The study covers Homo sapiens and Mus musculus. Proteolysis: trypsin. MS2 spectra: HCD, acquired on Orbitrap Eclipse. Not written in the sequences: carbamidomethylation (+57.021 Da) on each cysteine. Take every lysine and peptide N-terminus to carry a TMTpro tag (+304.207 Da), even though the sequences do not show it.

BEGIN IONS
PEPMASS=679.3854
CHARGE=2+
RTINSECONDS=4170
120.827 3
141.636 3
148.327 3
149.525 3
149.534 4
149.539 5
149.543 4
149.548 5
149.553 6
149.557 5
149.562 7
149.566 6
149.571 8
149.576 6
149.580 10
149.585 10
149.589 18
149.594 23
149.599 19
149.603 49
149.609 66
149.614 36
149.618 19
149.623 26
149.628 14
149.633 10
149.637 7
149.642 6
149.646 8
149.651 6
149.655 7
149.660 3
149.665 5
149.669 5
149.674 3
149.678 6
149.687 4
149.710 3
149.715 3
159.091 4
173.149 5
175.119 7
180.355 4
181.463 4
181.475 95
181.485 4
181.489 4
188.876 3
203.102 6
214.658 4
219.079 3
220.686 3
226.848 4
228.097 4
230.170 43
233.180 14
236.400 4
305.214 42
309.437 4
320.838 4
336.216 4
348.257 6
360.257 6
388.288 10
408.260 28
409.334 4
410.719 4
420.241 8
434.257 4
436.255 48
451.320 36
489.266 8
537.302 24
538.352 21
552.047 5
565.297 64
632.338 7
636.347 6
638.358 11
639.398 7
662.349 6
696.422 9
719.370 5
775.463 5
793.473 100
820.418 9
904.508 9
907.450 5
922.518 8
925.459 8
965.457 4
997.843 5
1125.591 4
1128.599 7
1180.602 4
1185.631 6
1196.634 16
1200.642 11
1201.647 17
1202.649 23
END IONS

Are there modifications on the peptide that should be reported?
Negative.

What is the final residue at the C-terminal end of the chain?
K, that is, lysine.

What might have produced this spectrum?
MEPGTSK
Match probability: 99%

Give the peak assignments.
305.21: cleaved tag; 408.26: a1; 436.26: b1; 451.32: y1; 537.30: a2; 538.35: y2; 565.30: b2; 639.40: y3; 662.35: b3; 696.42: y4; 719.37: b4; 775.46: y5-18; 793.47: y5; 820.42: b5; 904.51: y6-18; 907.45: b6; 922.52: y6

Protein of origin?
Neuron navigator 1 (NAV1, Q8NEY1, Homo sapiens), residues 493 to 499 (not unique: other genes encoding it, 1).

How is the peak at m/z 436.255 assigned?
The m/z 436.255 peak is b1, meaning the first residue (M), charge 1+.

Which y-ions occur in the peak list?
y1, y2, y3, y4, y5 and y6.

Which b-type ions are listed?
b1, b2, b3, b4, b5 and b6.